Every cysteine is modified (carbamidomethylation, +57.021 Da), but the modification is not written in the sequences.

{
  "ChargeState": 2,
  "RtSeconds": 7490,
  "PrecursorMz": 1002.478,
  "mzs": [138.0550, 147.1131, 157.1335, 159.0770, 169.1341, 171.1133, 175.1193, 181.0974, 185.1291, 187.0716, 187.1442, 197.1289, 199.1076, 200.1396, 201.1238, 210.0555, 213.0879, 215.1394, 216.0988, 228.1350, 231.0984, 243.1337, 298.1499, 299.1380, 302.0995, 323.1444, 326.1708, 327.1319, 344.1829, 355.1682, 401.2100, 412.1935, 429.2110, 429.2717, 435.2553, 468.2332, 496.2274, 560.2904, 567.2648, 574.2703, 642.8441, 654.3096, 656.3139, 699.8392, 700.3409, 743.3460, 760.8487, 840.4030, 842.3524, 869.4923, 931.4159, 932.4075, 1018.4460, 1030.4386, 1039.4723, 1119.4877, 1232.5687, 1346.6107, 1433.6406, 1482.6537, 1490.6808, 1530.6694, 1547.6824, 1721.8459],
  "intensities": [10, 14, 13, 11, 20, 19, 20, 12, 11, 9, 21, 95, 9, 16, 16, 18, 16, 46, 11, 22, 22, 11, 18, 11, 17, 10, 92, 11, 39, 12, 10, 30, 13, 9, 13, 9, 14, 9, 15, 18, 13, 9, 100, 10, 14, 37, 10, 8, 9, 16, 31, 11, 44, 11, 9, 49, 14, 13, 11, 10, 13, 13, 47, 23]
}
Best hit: ITEIGGSNLTSGMSPFGGHAA (prob. 0.99)
PTMs: none | Intensity explained: 66% | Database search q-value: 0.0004 | Species: Caenorhabditis elegans | Measured neutral mass: 2002.941 Da | Termini: one end was not made by the enzyme | Residues whose order the peaks leave open: I1-T2, G12-M13, P15-F16, H19-A21
Annotated peaks:
* 298.15 = y3
* 355.17 = y4
* 412.19 = y5
* 656.31 = y7
* 743.35 = y8
* 931.42 = y10
* 1018.45 = y11
* 1119.49 = y12
* 1232.57 = y13
* 1346.61 = y14
* 1433.64 = y15
* 1490.68 = y16
* 1547.68 = y17
* 215.14 = b2
* 344.18 = b3
* 1530.67 = y17-17
* 197.13 = b2-18
* 326.17 = b3-18
* 187.14 = a2
* 171.11 = int IG
* 200.14 = int NL-28
* 213.09 = int TE-18
* 228.14 = int NL
* 231.10 = int TE
* 243.13 = int EI
* 323.14 = int GGHA
* 496.23 = int PFGGH
* 567.26 = int PFGGHA

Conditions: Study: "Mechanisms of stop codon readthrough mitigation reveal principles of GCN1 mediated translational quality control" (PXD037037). Species in the dataset: Caenorhabditis elegans and Homo sapiens. Digestion was done with trypsin. Spectra were recorded on Q Exactive HF using HCD fragmentation.